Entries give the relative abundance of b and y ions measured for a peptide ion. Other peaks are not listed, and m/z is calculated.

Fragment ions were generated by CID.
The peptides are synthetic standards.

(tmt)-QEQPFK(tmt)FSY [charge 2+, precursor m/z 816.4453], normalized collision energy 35
358.2288 25 b1 | 487.2714 41 b2 | 608.8582 45 b6++
615.3300 53 b3 | 682.3923 64 b7++ | 712.3827 9 b4
725.9084 100 b8++ | 773.4395 17 y4 | 859.4511 9 b5
920.5079 5 y5 | 1017.5607 83 y6 | 1145.6193 24 y7
1274.6619 28 y8

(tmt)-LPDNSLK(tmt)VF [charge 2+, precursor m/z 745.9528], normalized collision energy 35
343.2543 57 b1 | 440.3070 2 b2 | 526.3029 2 y7++
555.3340 56 b3 | 574.8293 4 y8++ | 613.8791 35 b7++
622.4125 12 y3 | 663.4133 37 b8++ | 669.3769 5 b4
735.4966 3 y4 | 756.4089 3 b5 | 822.5287 6 y5
869.4930 6 b6 | 936.5716 57 y6 | 1051.5985 3 y7
1148.6512 100 y8

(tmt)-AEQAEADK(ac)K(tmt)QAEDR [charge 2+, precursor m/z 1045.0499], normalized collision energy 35
430.2499 8 b2 | 490.2256 3 y4 | 557.7825 1 b8++
558.3085 12 b3 | 573.3275 7 y7++ | 618.2842 4 y5
629.3456 9 b4 | 630.8409 2 y8++ | 666.3595 3 y9++
730.8807 6 y10++ | 736.4115 5 b9++ | 758.3882 26 b5
766.3993 1 y11++ | 800.4408 5 b10++ | 829.4253 14 b6
830.4286 10 y12++ | 835.9594 4 b11++ | 894.9499 5 y13++
900.4806 4 b12++ | 944.4523 100 b7 | 957.9941 40 b13++
975.5421 8 y6 | 1114.5577 4 b8 | 1145.6476 82 y7
1260.6746 7 y8 | 1331.7117 17 y9 | 1460.7543 6 y10
1471.8157 5 b9 | 1531.7914 6 y11 | 1599.8743 3 b10
1659.8500 3 y12 | 1670.9114 2 b11 | 1788.8926 2 y13
1799.9540 8 b12 | 1914.9810 29 b13

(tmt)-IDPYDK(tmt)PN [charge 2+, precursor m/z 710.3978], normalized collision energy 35
230.1135 12 y2 | 343.2543 10 b1 | 458.2812 100 b2
539.2744 1 y7++ | 555.3340 1 b3 | 587.3714 41 y3
595.8447 28 b6++ | 644.3711 7 b7++ | 718.3973 1 b4
833.4243 70 b5 | 962.5145 79 y6 | 1077.5414 11 y7
1190.6821 4 b6

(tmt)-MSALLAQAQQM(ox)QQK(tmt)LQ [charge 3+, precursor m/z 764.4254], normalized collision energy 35
260.1605 6 y2 | 373.2421 6 y4++ | 437.2714 3 y5++
510.7891 3 y6++ | 519.2798 3 b3 | 574.8184 9 y7++
617.4184 26 y3 | 632.3639 14 b4 | 638.8477 11 y8++
674.3662 20 y9++ | 738.3955 9 y10++ | 745.4479 40 b5
773.9141 6 y11++ | 816.4851 20 b6 | 830.4561 3 y12++
873.5355 11 y5 | 944.5436 26 b7 | 1015.5807 23 b8
1016.5578 100 b14++ | 1020.5709 11 y6 | 1073.0999 46 b15++
1143.6394 11 b9 | 1148.6295 6 y7 | 1271.6979 6 b10
1276.6881 3 y8

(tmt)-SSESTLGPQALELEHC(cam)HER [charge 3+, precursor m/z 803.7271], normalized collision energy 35
304.1616 5 y2 | 317.2022 2 b1 | 369.6587 13 y5++
404.2343 2 b2 | 434.1799 2 y6++ | 441.2205 13 y3
490.7220 15 y7++ | 533.2769 15 b3 | 555.2433 6 y8++
601.2511 48 y4 | 611.7853 10 y9++ | 620.3089 9 b4
647.3038 18 y10++ | 711.3331 2 y11++ | 721.3566 39 b5
738.3100 68 y5 | 759.8596 55 y12++ | 788.3702 35 y13++
834.4406 71 b6 | 844.9123 5 y14++ | 867.3526 48 y6
891.4621 100 b7 | 895.4362 3 y15++ | 904.9650 21 b15++
938.9521 15 y16++ | 980.4366 52 y7 | 984.9803 16 b16++
988.5148 3 b8 | 1003.4734 1 y17++ | 1046.9895 2 y18++
1053.5098 13 b17++ | 1109.4792 67 y8 | 1116.5735 14 b9
1118.0311 33 b18++ | 1187.6106 17 b10 | 1222.5634 28 y9
1293.6005 16 y10 | 1300.6946 7 b11 | 1421.6591 2 y11
1429.7372 9 b12 | 1518.7118 2 y12 | 1542.8213 2 b13
1575.7333 1 y13 | 1671.8639 10 b14

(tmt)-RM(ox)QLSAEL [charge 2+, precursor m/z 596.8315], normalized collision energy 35
261.1445 1 y2 | 332.1816 1 y3 | 386.2713 4 b1
387.7283 3 b4++ | 419.2137 1 y4 | 431.2443 9 b5++
466.7629 12 b6++ | 531.2842 100 b7++ | 532.2977 2 y5
533.3067 2 b2 | 660.3563 1 y6 | 661.3653 1 b3
774.4493 4 b4 | 861.4814 2 b5 | 932.5185 4 b6
1061.5610 1 b7

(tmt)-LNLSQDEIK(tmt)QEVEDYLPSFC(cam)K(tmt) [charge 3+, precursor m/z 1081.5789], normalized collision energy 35
343.2543 4 b1 | 376.2757 3 y1 | 434.2334 2 y5++
457.2972 5 b2 | 536.3064 4 y2 | 570.3813 7 b3
657.4133 2 b4 | 683.3748 6 y3 | 750.4453 12 b9++
770.4068 4 y4 | 785.4719 3 b5 | 814.4746 6 b10++
867.4596 89 y5 | 872.4267 2 y12++ | 878.9959 22 b11++
900.4988 19 b6 | 928.5301 21 b12++ | 980.5436 17 y6
993.0514 32 b13++ | 1029.5414 16 b7 | 1050.5649 100 b14++
1051.0557 36 y13++ | 1107.5977 8 y14++ | 1132.0966 60 b15++
1142.6255 5 b8 | 1143.6069 36 y7 | 1172.1190 18 y15++
1188.6385 100 b16++ | 1229.6324 4 y16++ | 1237.1649 1 b17++
1258.6339 12 y8 | 1280.6810 4 b18++ | 1293.6617 3 y17++
1337.1777 15 y18++ | 1354.2152 3 b19++ | 1387.6765 11 y9
1393.7197 4 y19++ | 1434.2305 6 b20++ | 1450.7412 13 y20++
1486.7449 8 y10 | 1499.8834 1 b9 | 1615.7875 4 y11
1743.8461 1 y12

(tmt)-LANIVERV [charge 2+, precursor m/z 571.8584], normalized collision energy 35
251.6528 1 y4++ | 274.1874 19 y2 | 343.2543 61 b1
400.7349 2 y7++ | 403.2299 3 y3 | 414.2914 15 b2
502.2984 6 y4 | 513.3189 100 b7++ | 528.3343 29 b3
615.3824 5 y5 | 641.4184 41 b4 | 729.4254 12 y6
740.4868 37 b5 | 800.4625 36 y7 | 869.5294 49 b6

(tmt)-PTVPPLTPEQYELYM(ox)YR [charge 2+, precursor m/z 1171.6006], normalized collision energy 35
428.2707 18 b2 | 527.3391 76 b3 | 624.3918 2 b4
648.2810 1 y4 | 761.3651 4 y5 | 834.5287 5 b6
890.4077 1 y6 | 908.4348 30 y14++ | 935.5764 11 b7
1008.4928 1 y16++ | 1053.4709 2 y7 | 1181.5295 4 y8
1289.7302 2 b10 | 1310.5721 1 y9 | 1407.6249 17 y10
1452.7936 1 b11 | 1508.6726 6 y11 | 1581.8362 5 b12
1621.7567 3 y12 | 1694.9203 2 b13 | 1718.8094 7 y13
1815.8622 100 y14 | 1857.9836 2 b14 | 1914.9307 3 y15

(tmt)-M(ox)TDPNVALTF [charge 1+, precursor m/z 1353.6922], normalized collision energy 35
478.2533 3 b2 | 593.2802 100 b3 | 761.4192 24 y7
804.3759 14 b5 | 876.4462 2 y8 | 903.4443 47 b6
974.4814 59 b7 | 977.4938 2 y9 | 1087.5656 95 b8
1188.6132 67 b9